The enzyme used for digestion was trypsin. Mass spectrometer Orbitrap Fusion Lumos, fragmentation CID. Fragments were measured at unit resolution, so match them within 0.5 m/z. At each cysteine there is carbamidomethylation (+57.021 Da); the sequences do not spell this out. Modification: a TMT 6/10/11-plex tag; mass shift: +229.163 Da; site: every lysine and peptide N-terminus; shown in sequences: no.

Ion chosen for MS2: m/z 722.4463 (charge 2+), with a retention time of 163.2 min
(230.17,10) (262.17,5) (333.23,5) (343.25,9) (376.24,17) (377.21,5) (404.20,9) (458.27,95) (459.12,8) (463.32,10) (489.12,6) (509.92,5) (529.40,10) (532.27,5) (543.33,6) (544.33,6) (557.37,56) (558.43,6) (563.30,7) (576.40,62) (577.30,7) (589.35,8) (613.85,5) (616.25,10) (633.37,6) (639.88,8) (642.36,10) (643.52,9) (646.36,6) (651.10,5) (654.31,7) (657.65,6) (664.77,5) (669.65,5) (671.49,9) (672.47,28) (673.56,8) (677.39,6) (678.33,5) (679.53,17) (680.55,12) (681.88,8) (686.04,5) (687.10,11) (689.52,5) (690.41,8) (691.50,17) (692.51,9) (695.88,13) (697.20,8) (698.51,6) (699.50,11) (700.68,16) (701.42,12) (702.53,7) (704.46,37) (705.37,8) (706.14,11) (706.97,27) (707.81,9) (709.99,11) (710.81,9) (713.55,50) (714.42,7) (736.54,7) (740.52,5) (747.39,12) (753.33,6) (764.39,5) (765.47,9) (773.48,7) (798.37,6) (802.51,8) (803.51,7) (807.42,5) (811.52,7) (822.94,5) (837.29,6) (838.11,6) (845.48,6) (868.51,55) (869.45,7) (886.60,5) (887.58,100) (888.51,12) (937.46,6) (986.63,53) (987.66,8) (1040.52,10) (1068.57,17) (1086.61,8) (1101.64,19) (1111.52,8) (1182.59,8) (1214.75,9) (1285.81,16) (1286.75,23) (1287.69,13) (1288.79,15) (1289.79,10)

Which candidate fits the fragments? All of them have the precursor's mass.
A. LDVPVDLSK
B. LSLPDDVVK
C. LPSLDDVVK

A fits best.

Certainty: 0.99
Fragment annotation:
343.25: b1
376.24: y1
377.21: y1 13C
458.27: b2
459.12: b2 13C
463.32: y2
529.40: a3
557.37: b3
576.40: y3
577.30: y3 13C
654.31: b4
691.50: y4
692.51: y4 13C
713.55: precursor-H2O++
773.48: y5-NH3
868.51: b6
887.58: y6
888.51: y6 13C
986.63: y7
987.66: y7 13C
1068.57: b8
1101.64: y8